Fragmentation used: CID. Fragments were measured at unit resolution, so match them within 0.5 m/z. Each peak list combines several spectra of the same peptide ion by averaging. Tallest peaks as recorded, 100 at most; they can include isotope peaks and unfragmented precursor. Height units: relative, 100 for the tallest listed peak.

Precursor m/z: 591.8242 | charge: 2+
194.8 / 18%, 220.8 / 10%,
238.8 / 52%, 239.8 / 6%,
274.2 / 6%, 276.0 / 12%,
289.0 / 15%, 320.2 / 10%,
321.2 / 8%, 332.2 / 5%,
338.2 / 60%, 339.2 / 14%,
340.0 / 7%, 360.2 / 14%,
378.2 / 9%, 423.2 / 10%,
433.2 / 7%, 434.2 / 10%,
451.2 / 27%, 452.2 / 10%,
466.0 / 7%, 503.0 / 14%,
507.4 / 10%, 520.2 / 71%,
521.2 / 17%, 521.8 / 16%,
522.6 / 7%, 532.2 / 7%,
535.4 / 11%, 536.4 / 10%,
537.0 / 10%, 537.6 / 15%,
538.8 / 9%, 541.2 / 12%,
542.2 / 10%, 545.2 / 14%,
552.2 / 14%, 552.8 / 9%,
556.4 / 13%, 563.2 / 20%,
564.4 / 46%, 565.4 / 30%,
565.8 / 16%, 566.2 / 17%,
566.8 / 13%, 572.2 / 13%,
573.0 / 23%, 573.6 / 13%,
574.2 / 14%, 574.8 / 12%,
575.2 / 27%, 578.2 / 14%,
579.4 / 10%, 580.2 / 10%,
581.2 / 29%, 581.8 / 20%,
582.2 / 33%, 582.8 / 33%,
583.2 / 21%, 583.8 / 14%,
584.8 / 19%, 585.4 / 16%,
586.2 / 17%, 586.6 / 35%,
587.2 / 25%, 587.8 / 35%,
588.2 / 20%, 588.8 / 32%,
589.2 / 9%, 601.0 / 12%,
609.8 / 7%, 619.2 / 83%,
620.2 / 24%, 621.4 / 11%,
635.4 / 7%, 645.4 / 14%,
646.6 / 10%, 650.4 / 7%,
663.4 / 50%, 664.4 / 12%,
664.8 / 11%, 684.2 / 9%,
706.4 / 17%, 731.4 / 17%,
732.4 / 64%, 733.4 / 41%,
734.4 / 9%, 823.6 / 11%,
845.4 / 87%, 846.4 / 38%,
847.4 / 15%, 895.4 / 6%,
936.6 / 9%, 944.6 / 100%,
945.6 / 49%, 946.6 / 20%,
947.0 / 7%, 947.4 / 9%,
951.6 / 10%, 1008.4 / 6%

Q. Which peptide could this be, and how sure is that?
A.
- THVLLVC(+57.02)AGGR, probability 99%

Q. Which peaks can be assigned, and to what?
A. 289.0 -> y3; 320.2 -> b3-H2O; 332.2 -> b6++; 338.2 -> b3; 360.2 -> y4; 423.2 -> a4 or y8++; 433.2 -> b4-H2O; 451.2 -> b4; 452.2 -> b4 isotope; 520.2 -> y5; 521.2 -> y5 isotope; 564.4 -> b5; 582.8 -> precursor-H2O++; 619.2 -> y6; 620.2 -> y6 isotope; 635.4 -> a6; 645.4 -> b6-H2O; 663.4 -> b6; 664.4 -> b6 isotope; 732.4 -> y7; 845.4 -> y8; 846.4 -> y8 isotope; 944.6 -> y9; 945.6 -> y9 isotope; 1008.4 -> b10

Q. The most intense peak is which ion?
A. At m/z 944.6 the ion is y9, which denotes the last 9 residues (VLLVCAGGR), charge 1+.

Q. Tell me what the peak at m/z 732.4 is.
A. For m/z 732.4, the assignment is y7: the last 7 residues (LVCAGGR), charge 1+.

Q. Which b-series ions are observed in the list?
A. b3, b4, b5, b6 and b10.